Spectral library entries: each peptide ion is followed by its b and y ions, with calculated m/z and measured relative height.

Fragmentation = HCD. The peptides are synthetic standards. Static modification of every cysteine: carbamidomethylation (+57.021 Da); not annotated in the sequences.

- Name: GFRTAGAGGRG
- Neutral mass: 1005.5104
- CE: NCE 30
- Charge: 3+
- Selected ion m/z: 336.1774
173.595=2 <y(4)^2>
205.097=2 <b(2)>
209.114=3 <y(5)^2>
232.140=2 <y(2)>
289.162=18 <y(3)>
346.183=100 <y(4)>
361.198=10 <b(3)>
401.718=19 <y(9)^2>
417.220=22 <y(5)>
462.246=7 <b(4)>
474.242=39 <y(6)>
475.252=12 <y(10)^2>
533.283=9 <b(5)>
545.279=5 <y(7)>
590.305=25 <b(6)>
646.327=2 <y(8)>
661.342=1 <b(7)>
END

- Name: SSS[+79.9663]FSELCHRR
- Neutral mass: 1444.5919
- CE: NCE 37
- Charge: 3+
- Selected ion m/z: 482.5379
175.071=13 <b(2)>
175.119=38 <y(1)>
234.643=3 <y(3)^2>
314.658=8 <y(4)^2>
331.220=2 <y(2)>
371.200=35 <y(5)^2>
435.722=20 <y(6)^2>
468.279=3 <y(3)>
479.238=100 <y(7)^2>
552.772=33 <y(8)^2>
628.310=3 <y(4)>
END

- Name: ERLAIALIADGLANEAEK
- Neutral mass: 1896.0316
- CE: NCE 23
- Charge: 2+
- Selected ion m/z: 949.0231
147.113=9 <y(1)>
276.155=9 <y(2)>
347.193=12 <y(3)>
476.235=6 <y(4)>
583.356=6 <b(5)>
590.278=9 <y(5)>
654.393=8 <b(6)>
661.315=11 <y(6)>
767.477=5 <b(7)>
775.930=20 <b(15)^2>
811.449=5 <b(16)^2>
831.421=100 <y(8)>
875.970=25 <b(17)^2>
880.561=29 <b(8)>
884.502=63 <y(17)^2>
946.448=12 <y(9)>
951.599=10 <b(9)>
1017.485=23 <y(10)>
1066.625=100 <b(10)>
1130.569=5 <y(11)>
1236.731=15 <b(12)>
1243.653=7 <y(12)>
1307.768=19 <b(13)>
1314.690=9 <y(13)>
1550.854=20 <b(15)>
1611.895=5 <y(16)>
1621.891=17 <b(16)>
1750.933=15 <b(17)>
END

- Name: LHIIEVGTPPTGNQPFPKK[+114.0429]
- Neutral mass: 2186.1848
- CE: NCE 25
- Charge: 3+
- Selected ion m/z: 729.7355
251.150=22 <b(2)>
261.156=7 <y(1)>
364.234=19 <b(3)>
365.716=10 <y(5)^2>
389.251=3 <y(2)>
477.318=6 <b(4)>
486.303=33 <y(3)>
606.361=11 <b(5)>
614.328=3 <y(10)^2>
633.372=5 <y(4)>
662.854=100 <y(11)^2>
665.362=4 <b(13)^2>
705.429=15 <b(6)>
713.378=6 <y(12)^2>
741.889=2 <y(13)^2>
762.451=10 <b(7)>
791.423=2 <y(14)^2>
863.499=43 <b(8)>
912.486=5 <y(16)^2>
969.028=4 <y(17)^2>
972.526=3 <y(7)>
1029.548=4 <y(8)>
1037.558=3 <y(18)^2>
1130.595=4 <y(9)>
1227.648=14 <y(10)>
1324.701=7 <y(11)>
1329.716=3 <b(13)>
1457.775=2 <b(14)>
END

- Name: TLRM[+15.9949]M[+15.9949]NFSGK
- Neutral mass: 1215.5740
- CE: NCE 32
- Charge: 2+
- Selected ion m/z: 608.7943
147.113=56 <y(1)>
204.134=100 <y(2)>
215.139=11 <b(2)>
291.166=81 <y(3)>
371.240=15 <b(3)>
390.181=7 <b(6)^2>
438.235=19 <y(4)>
463.715=15 <b(7)^2>
501.728=7 <y(8)^2>
507.231=4 <b(8)^2>
518.276=11 <b(4)>
552.278=11 <y(5)>
665.311=7 <b(5)>
699.313=4 <y(6)>
779.354=15 <b(6)>
926.422=19 <b(7)>
1013.454=26 <b(8)>
1070.476=15 <b(9)>
END

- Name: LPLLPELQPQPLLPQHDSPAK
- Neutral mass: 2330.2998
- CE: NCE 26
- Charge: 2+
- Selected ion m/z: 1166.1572
211.144=13 <b(2)>
324.228=60 <b(3)>
402.235=13 <y(4)>
437.312=40 <b(4)>
663.408=13 <b(6)>
776.492=20 <b(7)>
879.432=60 <y(8)>
904.550=53 <b(8)>
948.005=73 <y(17)^2>
992.516=13 <y(9)>
1004.547=13 <y(18)^2>
1129.662=13 <b(10)>
1202.653=27 <y(11)>
1427.764=100 <y(13)>
1452.882=13 <b(13)>
1895.002=40 <y(17)>
END

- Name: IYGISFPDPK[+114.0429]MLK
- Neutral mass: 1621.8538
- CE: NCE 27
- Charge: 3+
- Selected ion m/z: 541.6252
147.113=9 <y(1)>
260.197=3 <y(2)>
277.155=18 <b(2)>
334.176=12 <b(3)>
365.718=33 <y(5)^2>
391.237=4 <y(3)>
471.758=75 <y(7)^2>
534.292=4 <b(5)>
545.292=19 <y(8)^2>
588.808=8 <y(9)^2>
633.375=5 <y(4)>
673.860=20 <y(11)^2>
681.361=10 <b(6)>
730.428=65 <y(5)>
755.392=24 <y(12)^2>
845.455=14 <y(6)>
942.508=100 <y(7)>
1089.576=10 <y(8)>
1176.608=22 <y(9)>
END

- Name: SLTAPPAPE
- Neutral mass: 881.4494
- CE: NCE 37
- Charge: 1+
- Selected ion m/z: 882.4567
201.123=6 <b(2)>
245.113=71 <y(2)>
302.171=6 <b(3)>
316.150=7 <y(3)>
373.208=2 <b(4)>
413.203=13 <y(4)>
510.256=100 <y(5)>
567.314=2 <b(6)>
638.351=2 <b(7)>
END

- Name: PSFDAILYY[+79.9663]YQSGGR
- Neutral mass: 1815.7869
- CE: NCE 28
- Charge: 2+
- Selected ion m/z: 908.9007
175.119=2 <y(1)>
185.092=10 <b(2)>
232.140=1 <y(2)>
289.162=6 <y(3)>
332.160=6 <b(3)>
376.194=11 <y(4)>
447.187=32 <b(4)>
504.252=5 <y(5)>
518.225=50 <b(5)>
631.309=30 <b(6)>
667.316=13 <y(6)>
744.393=11 <b(7)>
907.456=3 <b(8)>
910.345=30 <y(7)>
1073.409=67 <y(8)>
1150.486=3 <b(9)>
1186.493=100 <y(9)>
1299.577=27 <y(10)>
1370.614=13 <y(11)>
1485.641=7 <y(12)>
1632.709=5 <y(13)>
1719.741=2 <y(14)>
END

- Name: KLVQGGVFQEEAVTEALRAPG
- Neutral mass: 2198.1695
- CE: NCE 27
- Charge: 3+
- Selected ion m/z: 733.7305
173.092=72 <y(2)>
242.186=3 <b(2)>
244.129=26 <y(3)>
341.255=7 <b(3)>
400.230=41 <y(4)>
407.725=10 <y(8)^2>
415.250=2 <b(8)^2>
457.259=3 <y(9)^2>
469.313=7 <b(4)>
479.279=4 <b(9)^2>
513.314=36 <y(5)>
543.801=19 <b(10)^2>
583.356=3 <b(6)>
584.352=52 <y(6)>
608.322=43 <b(11)^2>
643.841=45 <b(12)^2>
682.425=23 <b(7)>
693.375=13 <b(13)^2>
713.394=48 <y(7)>
743.899=14 <b(14)^2>
808.420=5 <b(15)^2>
808.918=3 <y(15)^2>
814.442=100 <y(8)>
829.493=17 <b(8)>
843.938=6 <b(16)^2>
913.510=29 <y(9)>
957.552=16 <b(9)>
978.531=48 <b(18)^2>
984.547=16 <y(10)>
1014.050=60 <b(19)^2>
1086.594=8 <b(10)>
1113.590=6 <y(11)>
1215.637=6 <b(11)>
1242.632=3 <y(12)>
1286.674=14 <b(12)>
1385.742=4 <b(13)>
END

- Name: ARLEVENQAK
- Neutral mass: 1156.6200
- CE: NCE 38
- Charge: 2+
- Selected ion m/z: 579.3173
147.113=48 <y(1)>
218.150=36 <y(2)>
228.146=11 <b(2)>
341.230=5 <b(3)>
346.208=4 <y(3)>
349.695=4 <b(6)^2>
406.717=10 <b(7)^2>
460.251=8 <y(4)>
470.272=50 <b(4)>
470.746=9 <b(8)^2>
569.341=56 <b(5)>
688.362=6 <y(6)>
698.383=100 <b(6)>
812.426=96 <b(7)>
817.405=4 <y(7)>
930.489=5 <y(8)>
940.485=49 <b(8)>
1011.522=17 <b(9)>
END

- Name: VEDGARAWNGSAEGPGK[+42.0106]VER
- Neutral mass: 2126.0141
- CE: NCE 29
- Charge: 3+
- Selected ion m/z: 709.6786
175.119=15 <y(1)>
229.118=32 <b(2)>
304.162=9 <y(2)>
344.145=2 <b(3)>
364.208=48 <y(6)^2>
392.719=36 <y(7)^2>
403.230=20 <y(3)>
500.236=3 <b(9)^2>
528.747=4 <b(10)^2>
573.336=3 <y(4)>
628.305=2 <b(6)>
630.357=20 <y(5)>
727.410=69 <y(6)>
784.431=100 <y(7)>
885.421=10 <b(8)>
892.445=28 <y(17)^2>
913.474=50 <y(8)>
949.959=71 <y(18)^2>
984.511=24 <y(9)>
999.464=11 <b(9)>
1014.480=22 <y(19)^2>
1056.486=11 <b(10)>
1071.543=9 <y(10)>
1128.564=8 <y(11)>
1143.518=15 <b(11)>
1214.555=7 <b(12)>
1343.597=12 <b(13)>
1400.619=9 <b(14)>
END

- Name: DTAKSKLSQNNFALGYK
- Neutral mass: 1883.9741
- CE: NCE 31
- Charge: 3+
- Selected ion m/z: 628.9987
147.113=67 <y(1)>
217.082=67 <b(2)>
310.176=44 <y(2)>
367.198=78 <y(3)>
480.282=44 <y(4)>
503.246=11 <b(5)>
537.283=22 <b(10)^2>
551.319=78 <y(5)>
594.304=33 <b(11)^2>
631.341=11 <b(6)>
667.839=11 <b(12)^2>
691.875=22 <y(12)^2>
698.387=67 <y(6)>
703.357=22 <b(13)^2>
735.391=78 <y(13)^2>
744.425=11 <b(7)>
788.410=11 <b(15)^2>
799.438=89 <y(14)^2>
812.430=56 <y(7)>
834.957=100 <y(15)^2>
926.473=56 <y(8)>
1141.564=22 <y(10)>
END

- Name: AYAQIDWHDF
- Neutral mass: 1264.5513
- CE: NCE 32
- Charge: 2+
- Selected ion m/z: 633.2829
166.086=10 <y(1)>
235.108=100 <b(2)>
281.113=5 <y(2)>
306.145=21 <b(3)>
360.143=2 <y(5)^2>
418.172=79 <y(3)>
434.203=11 <b(4)>
547.287=2 <b(5)>
604.251=42 <y(4)>
662.314=2 <b(6)>
719.278=47 <y(5)>
832.362=49 <y(6)>
960.421=13 <y(7)>
985.453=2 <b(8)>
1031.458=47 <y(8)>
END